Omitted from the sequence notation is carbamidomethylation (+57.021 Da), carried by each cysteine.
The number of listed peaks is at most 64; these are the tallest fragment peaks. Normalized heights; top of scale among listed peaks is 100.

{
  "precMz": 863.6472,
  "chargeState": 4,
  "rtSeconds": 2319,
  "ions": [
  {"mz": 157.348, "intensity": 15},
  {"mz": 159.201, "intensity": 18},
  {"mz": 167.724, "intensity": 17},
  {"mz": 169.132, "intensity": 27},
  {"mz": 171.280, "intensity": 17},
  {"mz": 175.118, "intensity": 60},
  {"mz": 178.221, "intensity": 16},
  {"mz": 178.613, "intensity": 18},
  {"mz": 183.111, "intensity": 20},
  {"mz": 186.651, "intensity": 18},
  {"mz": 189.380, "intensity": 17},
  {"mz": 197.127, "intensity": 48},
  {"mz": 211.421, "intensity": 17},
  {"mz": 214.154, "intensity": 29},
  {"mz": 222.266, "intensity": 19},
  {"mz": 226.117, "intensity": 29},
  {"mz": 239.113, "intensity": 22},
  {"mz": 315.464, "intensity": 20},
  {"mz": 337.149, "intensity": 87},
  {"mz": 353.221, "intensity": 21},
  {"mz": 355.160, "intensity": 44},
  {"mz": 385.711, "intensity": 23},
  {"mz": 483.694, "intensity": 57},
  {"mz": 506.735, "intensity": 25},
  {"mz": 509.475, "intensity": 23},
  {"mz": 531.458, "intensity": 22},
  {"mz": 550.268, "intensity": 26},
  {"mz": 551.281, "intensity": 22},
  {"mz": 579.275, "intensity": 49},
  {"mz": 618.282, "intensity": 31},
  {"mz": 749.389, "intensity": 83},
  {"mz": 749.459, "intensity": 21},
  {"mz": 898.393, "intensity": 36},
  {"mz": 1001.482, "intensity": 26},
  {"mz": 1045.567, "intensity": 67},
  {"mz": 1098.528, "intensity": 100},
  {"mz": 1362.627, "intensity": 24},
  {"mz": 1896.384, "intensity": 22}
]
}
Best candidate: (-17.03)-QIENGVVDAYTHVM(+15.99)EQYLTYPHDAFLQDR (0.60)
Peak annotations: y1 at 175.118, y6 at 749.389, y8 at 1001.482, y9 at 1098.528, y11 at 1362.627, b16-H2O 2+ at 898.393, a2 at 197.127

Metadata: In terms of species, the sample is from Flavobacterium johnsoniae UW101. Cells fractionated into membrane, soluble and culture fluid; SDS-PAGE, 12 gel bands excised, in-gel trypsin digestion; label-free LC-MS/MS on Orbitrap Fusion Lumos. Enzyme: trypsin. Instrument | Orbitrap Fusion Lumos.